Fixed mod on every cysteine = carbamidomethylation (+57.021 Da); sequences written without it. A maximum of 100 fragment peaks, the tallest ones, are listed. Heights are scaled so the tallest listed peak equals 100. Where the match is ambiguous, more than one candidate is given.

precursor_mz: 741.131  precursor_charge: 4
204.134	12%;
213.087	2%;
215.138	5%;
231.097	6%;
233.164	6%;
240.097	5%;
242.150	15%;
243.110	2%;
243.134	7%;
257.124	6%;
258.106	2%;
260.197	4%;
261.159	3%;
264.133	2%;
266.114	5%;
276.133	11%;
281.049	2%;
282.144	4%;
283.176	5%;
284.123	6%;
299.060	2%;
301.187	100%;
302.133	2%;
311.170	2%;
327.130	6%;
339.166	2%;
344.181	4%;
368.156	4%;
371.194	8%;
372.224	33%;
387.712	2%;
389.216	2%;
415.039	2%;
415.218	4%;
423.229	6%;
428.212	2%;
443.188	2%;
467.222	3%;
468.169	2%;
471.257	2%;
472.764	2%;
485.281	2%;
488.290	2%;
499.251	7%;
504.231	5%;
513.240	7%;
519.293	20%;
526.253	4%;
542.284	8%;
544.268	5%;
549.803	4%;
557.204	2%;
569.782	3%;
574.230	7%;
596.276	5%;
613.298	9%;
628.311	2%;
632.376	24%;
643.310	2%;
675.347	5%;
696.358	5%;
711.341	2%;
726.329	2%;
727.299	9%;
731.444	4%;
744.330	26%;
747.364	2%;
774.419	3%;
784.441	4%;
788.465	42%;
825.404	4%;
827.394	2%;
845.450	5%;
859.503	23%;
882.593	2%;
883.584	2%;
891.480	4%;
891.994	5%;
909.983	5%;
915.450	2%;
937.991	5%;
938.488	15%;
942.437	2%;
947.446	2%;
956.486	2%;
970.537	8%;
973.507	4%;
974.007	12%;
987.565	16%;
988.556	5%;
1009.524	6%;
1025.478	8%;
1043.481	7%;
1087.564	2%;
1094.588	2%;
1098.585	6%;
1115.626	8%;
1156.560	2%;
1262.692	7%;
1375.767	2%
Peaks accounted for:
204.134,y2+ +GK
301.187,y3+ +P
372.224,y4+ +A
519.293,y5+ +F
632.376,y6+ +L
731.444,y7+ +V
788.465,y8+ +G
859.503,y9+ +A
987.565,y10+ +Q
1115.626,y11+ +Q
1262.692,y12+ +F
1375.767,y13+ +L
242.150,b3+ +AVA
371.194,b4+ +E
428.212,b5+ +G
499.251,b6+ +A
613.298,b7+ +N
744.330,b8+ +M
942.437,b10+ +PT
1043.481,b11+ +T
1156.560,b12+ +I
283.176,y3-H2O+
970.537,y10-NH3+
1098.585,y11-NH3+
549.803,y11-NH3++
726.329,b8-H2O+
727.299,b8-NH3+
1025.478,b11-H2O+
471.257,a6+
213.087,int(TE-H2O)
215.138,int(TI)
231.097,int(TE)
233.164,int(LF-CO)
240.097,int(AEG-H2O)
243.110,int(GAN)
243.134,int(IE)
257.124,int(QQ)
258.106,int(AEG)
261.159,int(LF)
276.133,int(FQ)
284.123,int(EAT-H2O)
302.133,int(EAT)
344.181,int(TIE)
389.216,int(LFQ)
415.218,int(TIEA)
542.284,int(PTTIE)
Matches: {"AVAEGANMPTTIEATELFQQAGVLFAPGK": "very high, 99%"}
Modifications: none
Elemental formula: C132H209N33O42S
Monoisotopic mass: 2960.4954 Da
Cleavages seen: 21 of 28
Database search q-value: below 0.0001
Protein's organism: Escherichia coli
Stretches of unproven order: A1-A3, P9-T10, E13-E16, G28-K29

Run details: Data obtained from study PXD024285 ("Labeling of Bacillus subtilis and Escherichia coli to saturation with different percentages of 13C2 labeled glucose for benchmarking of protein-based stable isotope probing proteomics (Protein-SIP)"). Organisms in this study: Escherichia coli and Bacillus subtilis subsp. subtilis 6051-HGW. Conditions of this sample: strain: K12; material: cells; medium: M9 minimal medium with glucose; treatment: glucose-2-13C labeling; dose: 0% 13C2 glucose (natural abundance). Enzyme used for proteolysis: trypsin. The instrument was Q Exactive Plus, and the fragmentation method was HCD.